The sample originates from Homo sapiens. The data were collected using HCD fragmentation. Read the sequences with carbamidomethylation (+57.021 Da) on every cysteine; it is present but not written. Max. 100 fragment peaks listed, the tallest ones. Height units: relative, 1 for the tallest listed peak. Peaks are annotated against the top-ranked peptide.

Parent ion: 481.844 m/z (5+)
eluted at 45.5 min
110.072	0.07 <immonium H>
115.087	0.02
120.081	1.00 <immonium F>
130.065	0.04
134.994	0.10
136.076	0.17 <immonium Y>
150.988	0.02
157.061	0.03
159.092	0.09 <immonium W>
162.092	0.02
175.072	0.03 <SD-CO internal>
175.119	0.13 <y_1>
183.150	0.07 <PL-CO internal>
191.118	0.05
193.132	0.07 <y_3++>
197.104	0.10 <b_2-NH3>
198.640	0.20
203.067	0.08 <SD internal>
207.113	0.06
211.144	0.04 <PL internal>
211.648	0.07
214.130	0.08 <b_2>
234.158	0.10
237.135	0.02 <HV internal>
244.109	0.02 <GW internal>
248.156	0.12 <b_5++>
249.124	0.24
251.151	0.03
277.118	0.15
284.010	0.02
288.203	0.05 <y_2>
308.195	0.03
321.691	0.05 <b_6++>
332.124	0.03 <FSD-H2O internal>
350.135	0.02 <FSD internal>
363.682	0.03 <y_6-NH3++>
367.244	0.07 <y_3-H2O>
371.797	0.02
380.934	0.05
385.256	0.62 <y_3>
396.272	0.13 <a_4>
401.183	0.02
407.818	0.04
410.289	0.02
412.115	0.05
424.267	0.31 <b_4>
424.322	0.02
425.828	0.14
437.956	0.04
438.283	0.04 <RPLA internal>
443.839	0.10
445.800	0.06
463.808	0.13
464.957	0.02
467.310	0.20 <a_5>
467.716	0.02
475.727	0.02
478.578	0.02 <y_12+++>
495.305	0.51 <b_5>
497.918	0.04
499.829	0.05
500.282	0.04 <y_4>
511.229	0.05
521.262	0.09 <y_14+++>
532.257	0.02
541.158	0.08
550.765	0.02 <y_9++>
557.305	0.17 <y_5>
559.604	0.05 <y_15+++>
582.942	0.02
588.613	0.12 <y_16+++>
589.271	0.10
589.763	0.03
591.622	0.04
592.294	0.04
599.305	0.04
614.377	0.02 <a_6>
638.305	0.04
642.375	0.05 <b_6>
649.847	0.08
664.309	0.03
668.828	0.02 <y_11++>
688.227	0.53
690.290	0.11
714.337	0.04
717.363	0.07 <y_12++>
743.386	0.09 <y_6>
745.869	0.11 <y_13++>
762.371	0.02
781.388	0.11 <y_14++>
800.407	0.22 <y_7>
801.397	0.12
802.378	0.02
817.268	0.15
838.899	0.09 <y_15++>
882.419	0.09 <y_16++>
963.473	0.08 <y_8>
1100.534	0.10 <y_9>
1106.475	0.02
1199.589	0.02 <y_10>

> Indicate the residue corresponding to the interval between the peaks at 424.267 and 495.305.
The observed gap, 71.038, agrees with the residue mass of alanine (A), 71.037.

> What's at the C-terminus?
It is arginine (R).

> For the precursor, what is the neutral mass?
Neutral mass: 2404.184 Da; formula: (m/z − 1.00728) × 5.

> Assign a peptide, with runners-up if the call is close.
GRPLAFSDAGPHVHYGWGDPIR
Assignment confidence: 99%

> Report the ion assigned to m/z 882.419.
m/z 882.419: y_16++, the last 16 residues (SDAGPHVHYGWGDPIR), charge 2+.